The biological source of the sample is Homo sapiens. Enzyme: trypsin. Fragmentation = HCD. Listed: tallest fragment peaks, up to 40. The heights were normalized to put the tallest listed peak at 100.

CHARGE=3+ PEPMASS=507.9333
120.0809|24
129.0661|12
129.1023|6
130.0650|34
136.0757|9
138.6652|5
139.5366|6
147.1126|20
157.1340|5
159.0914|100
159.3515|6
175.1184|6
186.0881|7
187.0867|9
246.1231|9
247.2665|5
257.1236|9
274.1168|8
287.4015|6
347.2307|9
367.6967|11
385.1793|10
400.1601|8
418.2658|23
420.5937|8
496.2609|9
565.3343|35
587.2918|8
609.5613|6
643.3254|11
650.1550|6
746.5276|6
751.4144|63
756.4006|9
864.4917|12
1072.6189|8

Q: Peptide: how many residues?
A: Residue count: 14.

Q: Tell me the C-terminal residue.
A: K, lysine.

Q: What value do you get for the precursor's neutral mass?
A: From (m/z − 1.00728) × 3 we get 1520.778 Da.

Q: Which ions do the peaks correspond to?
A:
| m/z | ion |
|---|---|
| 147.1126 | y1 |
| 347.2307 | y3 |
| 418.2658 | y4 |
| 565.3343 | y5 |
| 751.4144 | y6 |
| 864.4917 | y7 |
| 129.0661 | b2 |
| 186.0881 | b3 |
| 257.1236 | b4 |
| 385.1793 | b5 |
| 129.1023 | y1-H2O |
| 367.6967 | y6-NH3^2 |
| 246.1231 | int. SW-CO |
| 274.1168 | int. SW |
| 120.0809 | F immonium |
| 159.0914 | W immonium |

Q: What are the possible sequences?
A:
#1 AGGAQSWLWFATVK	99%

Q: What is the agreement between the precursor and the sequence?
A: theoretical_mz=507.9331; error=+0.3 ppm.